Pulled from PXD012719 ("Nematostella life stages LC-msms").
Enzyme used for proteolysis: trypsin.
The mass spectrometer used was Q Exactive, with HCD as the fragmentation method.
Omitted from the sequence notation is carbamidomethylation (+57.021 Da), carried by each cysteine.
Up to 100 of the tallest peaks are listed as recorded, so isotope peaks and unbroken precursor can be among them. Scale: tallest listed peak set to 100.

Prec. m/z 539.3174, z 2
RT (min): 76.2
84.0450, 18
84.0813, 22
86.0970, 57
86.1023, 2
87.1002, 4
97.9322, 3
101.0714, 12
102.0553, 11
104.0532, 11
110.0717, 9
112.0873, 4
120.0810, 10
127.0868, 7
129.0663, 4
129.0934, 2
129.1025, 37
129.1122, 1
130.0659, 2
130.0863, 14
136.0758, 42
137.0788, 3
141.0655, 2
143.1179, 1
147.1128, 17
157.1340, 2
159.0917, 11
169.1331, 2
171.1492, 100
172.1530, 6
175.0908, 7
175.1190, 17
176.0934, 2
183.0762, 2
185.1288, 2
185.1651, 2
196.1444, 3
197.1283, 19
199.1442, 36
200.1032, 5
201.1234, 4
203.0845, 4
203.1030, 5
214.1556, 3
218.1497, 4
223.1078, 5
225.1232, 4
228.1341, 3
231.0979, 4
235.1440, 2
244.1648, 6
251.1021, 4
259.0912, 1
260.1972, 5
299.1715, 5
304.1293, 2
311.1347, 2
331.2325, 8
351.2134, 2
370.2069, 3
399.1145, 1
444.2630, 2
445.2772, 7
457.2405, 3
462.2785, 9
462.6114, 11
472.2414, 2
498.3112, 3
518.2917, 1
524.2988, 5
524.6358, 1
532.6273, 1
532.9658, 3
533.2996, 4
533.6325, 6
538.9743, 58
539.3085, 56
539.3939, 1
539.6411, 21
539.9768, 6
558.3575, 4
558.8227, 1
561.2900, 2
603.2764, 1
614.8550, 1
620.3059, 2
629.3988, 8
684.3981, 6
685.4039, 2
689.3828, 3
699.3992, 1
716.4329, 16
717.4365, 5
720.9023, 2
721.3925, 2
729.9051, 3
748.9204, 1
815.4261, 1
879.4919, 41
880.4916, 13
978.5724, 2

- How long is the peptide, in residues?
  It has 10 residues.

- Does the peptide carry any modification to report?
  Nope.

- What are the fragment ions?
  imm. K-NH3 84.08, imm. L/I 86.10, imm. L/I iso1 87.10, y1-H2O 129.10, y1-NH3 130.09, imm. Y 136.08, imm. Y iso1 137.08, y1 147.11, int AL-CO 157.13, a2 171.15, a2 iso1 172.15, int AL 185.13, b2 199.14, int YS-CO 223.11, int LN 228.13, int YS 251.10, y2 260.20, int ALN 299.17, y3 331.23, int ALNA 370.21, y4 445.28, y5 558.36, y6 629.40, y7-NH3 699.40, y7 716.43, y7 iso1 717.44, y8 879.49, y8 iso1 880.49

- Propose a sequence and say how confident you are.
  VVYSALNALK, probability 99%

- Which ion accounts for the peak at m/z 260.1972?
  Peak m/z 260.1972 -> y2: the last 2 residues (LK), charge 1+.

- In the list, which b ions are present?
  b2.

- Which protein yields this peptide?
  Anoctamin (NEMVEDRAFT_v1g10892, A7STD6), residues 56 to 65.